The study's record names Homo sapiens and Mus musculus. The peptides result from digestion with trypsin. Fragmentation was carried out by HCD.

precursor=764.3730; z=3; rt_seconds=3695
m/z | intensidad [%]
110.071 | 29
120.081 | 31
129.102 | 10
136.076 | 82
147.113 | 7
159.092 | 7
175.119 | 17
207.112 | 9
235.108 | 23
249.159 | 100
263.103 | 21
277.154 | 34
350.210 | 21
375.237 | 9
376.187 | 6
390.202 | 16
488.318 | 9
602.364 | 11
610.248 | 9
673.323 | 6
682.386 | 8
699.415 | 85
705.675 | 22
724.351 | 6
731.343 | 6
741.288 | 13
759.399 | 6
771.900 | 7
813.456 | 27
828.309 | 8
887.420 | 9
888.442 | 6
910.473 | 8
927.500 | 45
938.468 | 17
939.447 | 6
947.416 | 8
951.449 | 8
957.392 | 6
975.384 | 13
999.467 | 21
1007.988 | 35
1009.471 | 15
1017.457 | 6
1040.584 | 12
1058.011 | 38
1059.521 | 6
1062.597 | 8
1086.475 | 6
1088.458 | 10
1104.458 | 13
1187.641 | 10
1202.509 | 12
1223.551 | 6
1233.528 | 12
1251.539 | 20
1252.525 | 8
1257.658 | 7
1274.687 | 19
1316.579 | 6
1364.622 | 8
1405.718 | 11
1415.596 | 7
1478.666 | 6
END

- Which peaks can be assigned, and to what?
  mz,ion
175.119,y1 +R
375.237,y3 +TV
488.318,y4 +L
602.364,y5 +N
699.415,y6 +P
350.210,y6 2+
813.456,y7 +N
927.500,y8 +N
1040.584,y9 +I
1187.641,y10 +F
1274.687,y11 +S
1405.718,y12 +M
771.900,y13 2+ +H
951.449,y16 2+ +DED
1007.988,y17 2+ +I
277.154,b2 +YI
1104.458,b9
1251.539,b10 +F
1364.622,b11 +I
1478.666,b12 +N
1009.471,b17 2+
682.386,y6-NH3
910.473,y8-NH3
1257.658,y11-NH3
999.467,y17-NH3 2+
1233.528,b10-H2O
249.159,a2
207.112,internal SF-CO
235.108,internal SF
110.071,Imm-H
120.081,Imm-F
136.076,Imm-Y

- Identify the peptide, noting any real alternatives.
  YIIDEDHMSFINNPNLTVR (confidence 99%)

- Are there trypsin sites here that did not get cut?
  Missed cleavages: none.